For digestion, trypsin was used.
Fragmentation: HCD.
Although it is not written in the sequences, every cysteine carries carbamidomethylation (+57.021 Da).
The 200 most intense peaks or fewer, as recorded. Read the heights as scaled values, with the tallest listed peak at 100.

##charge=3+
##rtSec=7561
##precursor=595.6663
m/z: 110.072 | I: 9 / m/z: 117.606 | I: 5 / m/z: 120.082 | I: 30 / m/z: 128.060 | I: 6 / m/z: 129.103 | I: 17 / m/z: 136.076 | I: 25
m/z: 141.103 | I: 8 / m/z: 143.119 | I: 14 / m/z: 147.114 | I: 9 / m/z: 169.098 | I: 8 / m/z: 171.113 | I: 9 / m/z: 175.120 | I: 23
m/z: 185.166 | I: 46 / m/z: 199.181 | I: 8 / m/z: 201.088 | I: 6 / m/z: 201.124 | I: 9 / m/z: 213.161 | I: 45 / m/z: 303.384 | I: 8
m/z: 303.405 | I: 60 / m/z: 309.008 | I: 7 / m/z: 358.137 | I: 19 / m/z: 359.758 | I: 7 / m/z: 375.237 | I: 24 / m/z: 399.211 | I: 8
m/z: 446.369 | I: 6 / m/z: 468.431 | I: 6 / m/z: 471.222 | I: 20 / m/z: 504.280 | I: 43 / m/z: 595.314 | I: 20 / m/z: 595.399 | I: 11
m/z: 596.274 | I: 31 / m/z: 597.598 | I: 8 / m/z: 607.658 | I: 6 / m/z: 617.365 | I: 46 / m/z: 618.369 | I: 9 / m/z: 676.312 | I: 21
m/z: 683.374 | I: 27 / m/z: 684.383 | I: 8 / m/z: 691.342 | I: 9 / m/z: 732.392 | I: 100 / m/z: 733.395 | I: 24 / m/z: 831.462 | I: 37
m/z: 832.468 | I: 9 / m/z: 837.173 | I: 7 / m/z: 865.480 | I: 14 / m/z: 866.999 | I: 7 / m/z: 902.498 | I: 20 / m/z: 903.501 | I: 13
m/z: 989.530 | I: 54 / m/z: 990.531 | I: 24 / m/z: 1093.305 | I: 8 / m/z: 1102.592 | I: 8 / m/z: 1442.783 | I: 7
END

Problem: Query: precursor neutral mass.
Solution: 1783.977 Da, where the mass equals 3 times (m/z − 1.00728).

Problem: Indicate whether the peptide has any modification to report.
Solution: No, none.

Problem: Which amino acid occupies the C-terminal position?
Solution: Arginine [R].

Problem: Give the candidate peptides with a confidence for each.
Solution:
* VLIGGQDISAVDLESLR | 99%

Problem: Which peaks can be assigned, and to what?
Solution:
ion	m/z
y6	732.392
y9	989.530
y5	617.365
a2	185.166
b2	213.161
y4	504.280
y7	831.462
b7	683.374
y3	375.237
y6 M+1	733.395
y9 M+1	990.531
y1	175.120
y8	902.498
int(GGQD)	358.137
int(IG-CO)	143.119
b9-H2O	865.480
y8 M+1	903.501
y5 M+1	618.369
int(IG)	171.113
int(IS)	201.124
y7 M+1	832.468
b7 M+1	684.383

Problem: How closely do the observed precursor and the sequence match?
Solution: By calculation the m/z is 595.6633, which means an error of +5.1 ppm.

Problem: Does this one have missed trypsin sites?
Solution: No missed cleavages.